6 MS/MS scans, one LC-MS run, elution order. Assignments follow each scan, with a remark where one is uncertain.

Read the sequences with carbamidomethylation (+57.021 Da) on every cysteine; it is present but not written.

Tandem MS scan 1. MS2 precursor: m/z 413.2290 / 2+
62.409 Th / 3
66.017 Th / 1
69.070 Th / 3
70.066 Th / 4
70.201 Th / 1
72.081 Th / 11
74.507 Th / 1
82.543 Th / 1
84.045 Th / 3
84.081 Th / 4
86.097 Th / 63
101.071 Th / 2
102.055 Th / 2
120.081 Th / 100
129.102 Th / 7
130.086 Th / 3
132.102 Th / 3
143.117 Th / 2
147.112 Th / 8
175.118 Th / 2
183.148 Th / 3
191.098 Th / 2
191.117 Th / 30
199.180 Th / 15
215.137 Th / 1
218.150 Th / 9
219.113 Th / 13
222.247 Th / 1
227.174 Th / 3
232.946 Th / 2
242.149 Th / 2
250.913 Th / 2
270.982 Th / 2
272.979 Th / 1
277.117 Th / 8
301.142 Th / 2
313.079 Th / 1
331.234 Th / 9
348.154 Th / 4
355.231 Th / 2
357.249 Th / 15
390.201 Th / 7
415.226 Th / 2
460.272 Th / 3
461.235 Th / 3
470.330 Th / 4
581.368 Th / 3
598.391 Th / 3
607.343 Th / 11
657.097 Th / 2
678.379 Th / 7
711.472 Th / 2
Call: FAFELAK
Reliability: secure, 99%
Could also be: none
Chemical formula: C41H60N8O10 | Theoretical neutral mass: 824.4432 Da | Backbone bonds with an ion: 6 of 6 | Taxon: Bacillus atrophaeus
Fragment annotation:
* 84.045 = immonium E-H2O
* 84.081 = immonium K-NH3
* 86.097 = immonium L/I
* 102.055 = immonium E
* 120.081 = immonium F
* 129.102 = y1-H2O
* 130.086 = y1-NH3
* 147.112 = y1
* 191.117 = a2
* 218.150 = y2
* 219.113 = b2
* 277.117 = FE internal
* 331.234 = y3
* 348.154 = AFE internal
* 390.201 = FEL internal
* 460.272 = y4
* 461.235 = AFEL internal
* 607.343 = y5
* 678.379 = y6
Likely co-fragmented peptide: ILQLPIK, charge 2, m/z 412.78; its peaks: b2 227.174, b3 355.231, y3 357.249, y4 470.330, y5 598.391, y6 711.472

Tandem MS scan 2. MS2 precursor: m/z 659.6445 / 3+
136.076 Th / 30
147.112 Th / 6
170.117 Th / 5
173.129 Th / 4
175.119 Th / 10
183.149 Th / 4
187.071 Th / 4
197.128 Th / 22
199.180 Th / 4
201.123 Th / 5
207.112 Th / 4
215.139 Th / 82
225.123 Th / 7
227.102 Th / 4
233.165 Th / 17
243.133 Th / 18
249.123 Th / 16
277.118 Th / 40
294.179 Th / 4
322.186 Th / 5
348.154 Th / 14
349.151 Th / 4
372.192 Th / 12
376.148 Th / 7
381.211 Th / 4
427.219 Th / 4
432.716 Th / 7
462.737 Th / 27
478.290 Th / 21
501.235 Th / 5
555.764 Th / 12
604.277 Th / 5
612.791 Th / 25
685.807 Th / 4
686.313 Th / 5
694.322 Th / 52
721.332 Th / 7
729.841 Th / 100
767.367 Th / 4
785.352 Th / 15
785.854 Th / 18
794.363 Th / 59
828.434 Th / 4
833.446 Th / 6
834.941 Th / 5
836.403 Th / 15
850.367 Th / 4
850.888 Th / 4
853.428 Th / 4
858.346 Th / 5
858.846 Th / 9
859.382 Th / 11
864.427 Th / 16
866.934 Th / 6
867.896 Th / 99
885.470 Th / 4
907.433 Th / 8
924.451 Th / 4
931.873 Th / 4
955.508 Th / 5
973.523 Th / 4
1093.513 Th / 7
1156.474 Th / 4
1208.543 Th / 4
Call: EIFEAYNGEAPYDRFR
Reliability: secure, 99%
Could also be: none
Chemical formula: C90H125N23O28 | Theoretical neutral mass: 1975.9064 Da | Backbone bonds with an ion: 11 of 15 | Taxon: Bacillus atrophaeus
Fragment annotation:
* 136.076 = immonium Y
* 175.119 = y1
* 187.071 = GE internal
* 215.139 = a2
* 225.123 = b2-H2O
* 243.133 = b2
* 249.123 = FE-CO internal
* 277.118 = FE internal
* 322.186 = y2
* 348.154 = FEA internal
* 349.151 = AYN internal
* 372.192 = b3-H2O
* 376.148 = PYD internal
* 427.219 = y6++
* 462.737 = y7++
* 478.290 = y3
* 501.235 = b4-H2O
* 555.764 = y9++
* 604.277 = y10-NH3++
* 612.791 = y10++
* 685.807 = y11-NH3++
* 686.313 = y11-NH3++ isotope
* 694.322 = y11++
* 721.332 = y12-NH3++
* 729.841 = y12++
* 785.352 = y13-H2O++
* 785.854 = y13-NH3++
* 794.363 = y13++
* 836.403 = y6-NH3
* 850.367 = b7-NH3
* 853.428 = y6
* 859.382 = y14-NH3++
* 867.896 = y14++
* 907.433 = y7-NH3
* 1093.513 = y9-NH3

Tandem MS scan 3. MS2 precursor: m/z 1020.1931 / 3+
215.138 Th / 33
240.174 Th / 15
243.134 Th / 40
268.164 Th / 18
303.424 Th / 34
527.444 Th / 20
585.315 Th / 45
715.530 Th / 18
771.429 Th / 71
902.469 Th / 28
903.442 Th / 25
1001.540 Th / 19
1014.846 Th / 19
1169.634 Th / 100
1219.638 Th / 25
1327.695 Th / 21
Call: ELYSQTQAILNKEEIEPAVMPVKGDQK
Reliability: uncertain, 60%
Could also be: none
Fragment annotation:
* 215.138 = a2
* 243.134 = b2
* 268.164 = PAV internal
* 585.315 = y11++
* 771.429 = y7
* 902.469 = y8
* 1001.540 = y9
* 1169.634 = y11
* 1219.638 = y22++

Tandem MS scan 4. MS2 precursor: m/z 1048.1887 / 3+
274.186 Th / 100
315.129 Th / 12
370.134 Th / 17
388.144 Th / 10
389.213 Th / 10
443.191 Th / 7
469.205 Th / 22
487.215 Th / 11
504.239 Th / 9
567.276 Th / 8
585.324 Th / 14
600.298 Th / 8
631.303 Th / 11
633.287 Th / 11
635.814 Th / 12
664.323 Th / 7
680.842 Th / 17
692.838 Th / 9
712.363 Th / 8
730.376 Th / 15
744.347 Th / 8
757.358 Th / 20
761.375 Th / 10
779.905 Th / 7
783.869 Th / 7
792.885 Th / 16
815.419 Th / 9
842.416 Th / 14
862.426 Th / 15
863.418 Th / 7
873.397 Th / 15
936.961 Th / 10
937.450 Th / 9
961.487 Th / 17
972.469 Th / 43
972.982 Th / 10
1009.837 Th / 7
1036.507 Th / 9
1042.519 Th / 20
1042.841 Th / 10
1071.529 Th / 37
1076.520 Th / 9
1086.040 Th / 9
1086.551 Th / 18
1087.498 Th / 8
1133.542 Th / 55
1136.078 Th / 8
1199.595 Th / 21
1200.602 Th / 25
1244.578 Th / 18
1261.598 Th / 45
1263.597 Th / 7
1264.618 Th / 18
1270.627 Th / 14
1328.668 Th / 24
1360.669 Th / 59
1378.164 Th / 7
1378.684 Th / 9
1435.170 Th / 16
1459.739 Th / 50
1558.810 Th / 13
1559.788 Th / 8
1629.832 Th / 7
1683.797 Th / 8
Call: DANSVKEEVVQAGGEAVVVQGDVTKEDDVR
Reliability: secure, 99%
Could also be: none
Chemical formula: C130H216N38O52 | Theoretical neutral mass: 3141.5426 Da | Backbone bonds with an ion: 26 of 29 | Taxon: Bacillus atrophaeus
Fragment annotation:
* 274.186 = y2
* 315.129 = AGGE internal
* 370.134 = b4-H2O
* 388.144 = b4
* 389.213 = y3
* 469.205 = b5-H2O
* 487.215 = b5
* 504.239 = y4
* 567.276 = y10++
* 600.298 = b11++
* 631.303 = y11++
* 633.287 = y5
* 635.814 = b12++
* 664.323 = b13++
* 680.842 = y12++
* 692.838 = b14++
* 730.376 = y13++
* 744.347 = b7
* 757.358 = b15++
* 761.375 = y6
* 779.905 = y14++
* 783.869 = b16-H2O++
* 792.885 = b16++
* 815.419 = y15++
* 842.416 = b17++
* 862.426 = y7
* 873.397 = b8
* 936.961 = y18++
* 961.487 = y8
* 972.469 = b9
* 1009.837 = y29+++
* 1036.507 = y20++
* 1042.519 = precursor-NH3+++
* 1071.529 = b10
* 1076.520 = y9
* 1086.040 = y21++
* 1086.551 = y21++ isotope
* 1133.542 = y10
* 1199.595 = b11
* 1200.602 = b11 isotope
* 1244.578 = y11-NH3
* 1261.598 = y11
* 1264.618 = y24++
* 1270.627 = b12
* 1328.668 = y25++
* 1360.669 = y12
* 1435.170 = b28++
* 1459.739 = y13
* 1558.810 = y14
* 1629.832 = y15
* 1683.797 = b17

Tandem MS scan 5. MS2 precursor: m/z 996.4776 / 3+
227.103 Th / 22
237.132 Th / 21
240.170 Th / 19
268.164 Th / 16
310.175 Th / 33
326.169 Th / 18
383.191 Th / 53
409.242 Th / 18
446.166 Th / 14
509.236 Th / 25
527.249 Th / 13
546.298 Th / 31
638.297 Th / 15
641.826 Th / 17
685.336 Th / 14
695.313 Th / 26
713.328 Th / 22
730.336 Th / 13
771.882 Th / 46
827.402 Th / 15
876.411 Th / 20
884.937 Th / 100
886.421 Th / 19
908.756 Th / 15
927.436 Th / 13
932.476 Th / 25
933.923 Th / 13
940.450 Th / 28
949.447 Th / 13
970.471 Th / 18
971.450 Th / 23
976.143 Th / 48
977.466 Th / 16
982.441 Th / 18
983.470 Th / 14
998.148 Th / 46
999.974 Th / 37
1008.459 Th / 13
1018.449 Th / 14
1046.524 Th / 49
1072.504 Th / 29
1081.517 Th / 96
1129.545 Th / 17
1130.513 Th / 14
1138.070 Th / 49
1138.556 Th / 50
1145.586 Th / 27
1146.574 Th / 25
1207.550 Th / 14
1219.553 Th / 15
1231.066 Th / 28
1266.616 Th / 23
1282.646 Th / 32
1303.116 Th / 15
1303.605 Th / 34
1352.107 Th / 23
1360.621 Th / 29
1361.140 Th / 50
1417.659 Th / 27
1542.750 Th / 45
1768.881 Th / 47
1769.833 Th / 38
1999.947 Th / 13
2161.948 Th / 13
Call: GPIDGSWIYTEPEPYHVNGETVHVYK
Reliability: secure, 99%
Could also be: none
Chemical formula: C138H195N33O42 | Theoretical neutral mass: 2986.4137 Da | Backbone bonds with an ion: 17 of 25 | Taxon: Bacillus atrophaeus
Fragment annotation:
* 227.103 = EP internal
* 237.132 = HV internal
* 240.170 = a3
* 268.164 = b3
* 310.175 = y2
* 326.169 = PID internal
* 383.191 = b4
* 409.242 = y3
* 446.166 = DGSW internal
* 509.236 = b6-H2O
* 527.249 = b6
* 546.298 = y4
* 641.826 = y11++
* 695.313 = b7-H2O
* 713.328 = b7
* 771.882 = y13++
* 827.402 = y14-H2O++
* 876.411 = y15-NH3++
* 884.937 = y15++
* 932.476 = y8
* 940.450 = y16-H2O++
* 949.447 = y16++
* 971.450 = b17++
* 977.466 = y25+++
* 999.974 = y17++
* 1046.524 = y9
* 1072.504 = b10-H2O
* 1081.517 = y18++
* 1129.545 = y19-NH3++
* 1138.070 = y19++
* 1145.586 = y10
* 1219.553 = b11
* 1231.066 = y20++
* 1282.646 = y11
* 1303.116 = y22++
* 1352.107 = y23-NH3++
* 1360.621 = y23++
* 1542.750 = y13
* 1768.881 = y15

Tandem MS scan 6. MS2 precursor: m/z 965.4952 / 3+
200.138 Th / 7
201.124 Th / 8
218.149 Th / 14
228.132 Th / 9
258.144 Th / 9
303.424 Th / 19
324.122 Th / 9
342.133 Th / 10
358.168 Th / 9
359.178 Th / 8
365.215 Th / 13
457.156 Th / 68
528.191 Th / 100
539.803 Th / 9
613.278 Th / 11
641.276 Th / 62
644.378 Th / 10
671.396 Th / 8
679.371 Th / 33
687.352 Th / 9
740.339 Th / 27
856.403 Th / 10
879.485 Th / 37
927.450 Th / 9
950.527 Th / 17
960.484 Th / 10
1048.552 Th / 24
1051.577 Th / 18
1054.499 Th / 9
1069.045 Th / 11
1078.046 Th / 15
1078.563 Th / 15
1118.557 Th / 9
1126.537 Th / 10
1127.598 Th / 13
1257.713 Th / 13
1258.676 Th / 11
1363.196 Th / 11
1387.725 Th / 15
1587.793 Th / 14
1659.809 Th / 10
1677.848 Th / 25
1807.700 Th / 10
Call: [-17.0265]-QTEDAIVYSVKPLTDAETASLSQVFAK
Reliability: probable, 90%
Could also be: none
Chemical formula: C129H204N30O45 | Theoretical neutral mass: 2893.4597 Da | Backbone bonds with an ion: 12 of 26 | Taxon: Bacillus atrophaeus
Fragment annotation:
* 200.138 = y2-H2O
* 201.124 = y2-NH3
* 218.149 = y2
* 228.132 = QV internal
* 324.122 = b3-H2O
* 342.133 = b3
* 365.215 = y3
* 457.156 = b4
* 528.191 = b5
* 613.278 = a6
* 641.276 = b6
* 679.371 = y6
* 740.339 = b7
* 879.485 = y8
* 950.527 = y9
* 1051.577 = y10
* 1069.045 = y20-H2O++
* 1078.046 = y20++
* 1127.598 = y21++
* 1677.848 = y16

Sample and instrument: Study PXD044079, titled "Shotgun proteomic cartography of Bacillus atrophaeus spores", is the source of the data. The material is from Bacillus atrophaeus ATCC 9372. Recorded for this sample: strain: ATCC 9372; material: spores; extract: SDS-PAGE single band, trypsin digest. Peptides were produced with trypsin as the protease. The spectra were recorded on Q Exactive HF.